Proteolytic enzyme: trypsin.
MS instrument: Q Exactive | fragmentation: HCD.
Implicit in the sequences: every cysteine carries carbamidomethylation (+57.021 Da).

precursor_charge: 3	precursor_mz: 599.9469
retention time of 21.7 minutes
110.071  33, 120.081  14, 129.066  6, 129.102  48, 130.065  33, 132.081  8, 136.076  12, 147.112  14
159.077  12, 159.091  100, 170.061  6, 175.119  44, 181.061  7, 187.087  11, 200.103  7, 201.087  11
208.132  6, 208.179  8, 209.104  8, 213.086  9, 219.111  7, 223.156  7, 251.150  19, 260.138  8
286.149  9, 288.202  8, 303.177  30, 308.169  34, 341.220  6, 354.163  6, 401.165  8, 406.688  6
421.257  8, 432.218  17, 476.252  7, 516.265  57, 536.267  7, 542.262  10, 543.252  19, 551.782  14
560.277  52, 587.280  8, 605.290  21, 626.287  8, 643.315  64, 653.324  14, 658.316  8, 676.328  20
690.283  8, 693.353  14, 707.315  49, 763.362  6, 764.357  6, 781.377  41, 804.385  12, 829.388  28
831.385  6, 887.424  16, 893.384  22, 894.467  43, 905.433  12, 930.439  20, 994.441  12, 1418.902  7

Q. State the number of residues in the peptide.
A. Residues: 14.

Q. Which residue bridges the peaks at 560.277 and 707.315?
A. Delta = 147.038; match: methionine (M) with oxidation (residue mass 147.035).

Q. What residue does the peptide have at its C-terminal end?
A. Arginine (R).

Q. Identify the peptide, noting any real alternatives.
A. KFAEEAQTWM[Oxidation]QEQR
Reliability: 0.99

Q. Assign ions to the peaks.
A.
| m/z | ion |
|---|---|
| 175.12 | y1 |
| 303.18 | y2 |
| 432.22 | y3 |
| 560.28 | y4 |
| 707.32 | y5 |
| 354.16 | y5++ |
| 893.38 | y6 |
| 994.44 | y7 |
| 476.25 | b4 |
| 605.29 | b5 |
| 676.33 | b6 |
| 804.39 | b7 |
| 905.43 | b8 |
| 286.15 | y2-NH3 |
| 542.26 | y4-H2O |
| 543.25 | y4-NH3 |
| 643.32 | y5-CH4SO |
| 690.28 | y5-NH3 |
| 829.39 | y6-CH4SO |
| 930.44 | y7-CH4SO |
| 587.28 | b5-H2O |
| 658.32 | b6-H2O |
| 887.42 | b8-H2O |
| 200.10 | internal AQ |
| 201.09 | internal AE |
| 219.11 | internal FA |
| 401.17 | internal AEEA |
| 120.08 | imm F |
| 159.09 | imm W |

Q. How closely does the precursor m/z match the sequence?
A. Compared with the calculated m/z (599.9457), the error amounts to +2.0 ppm.

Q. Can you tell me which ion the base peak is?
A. m/z 159.091: imm W, the immonium ion of tryptophan.

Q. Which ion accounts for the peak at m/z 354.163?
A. The peak at m/z 354.163 comes from y5++, that is, the last 5 residues (MQEQR), charge 2+.